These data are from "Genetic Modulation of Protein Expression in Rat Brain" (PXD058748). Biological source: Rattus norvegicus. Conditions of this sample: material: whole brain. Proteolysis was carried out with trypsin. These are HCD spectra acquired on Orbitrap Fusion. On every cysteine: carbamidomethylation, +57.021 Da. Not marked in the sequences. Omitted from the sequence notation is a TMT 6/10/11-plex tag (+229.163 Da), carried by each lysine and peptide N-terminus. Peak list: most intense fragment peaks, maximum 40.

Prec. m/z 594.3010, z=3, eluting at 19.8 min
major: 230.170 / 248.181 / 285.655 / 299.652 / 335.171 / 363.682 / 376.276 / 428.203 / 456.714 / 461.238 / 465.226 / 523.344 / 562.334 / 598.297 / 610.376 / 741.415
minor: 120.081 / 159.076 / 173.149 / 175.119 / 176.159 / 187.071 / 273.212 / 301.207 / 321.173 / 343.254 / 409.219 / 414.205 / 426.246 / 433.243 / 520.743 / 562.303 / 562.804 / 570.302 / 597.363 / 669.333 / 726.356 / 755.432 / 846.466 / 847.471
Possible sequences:
#1 ACHAGEGQMSFK	near certain
PTMs: only the fixed ones; Chemical formula: C70[13C]8H123N19[15N]2O22S2; Monoisotopic mass: 1779.8802 Da; Mass error: +0.5 ppm; Share of listed intensity explained: 67%; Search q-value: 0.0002; Precursor neutral mass: 1779.881 Da; Order not fixed by the main ion series: none
Identified fragments:
y1 +K	376.28
y2 +F	523.34
y3 +S	610.38
y4 +M	741.42
b1 +A	301.21
b2 +C	461.24
b3 +H	598.30
b3 2+	299.65
b4 +A	669.33
b4 2+	335.17
b5 +G	726.36
b5 2+	363.68
b6 2+ +E	428.20
b7 2+ +G	456.71
b8 2+ +Q	520.74
a1	273.21
a2	433.24
a3	570.30
internal GE-CO	159.08
internal GE	187.07
imm. F	120.08
whole tag	230.17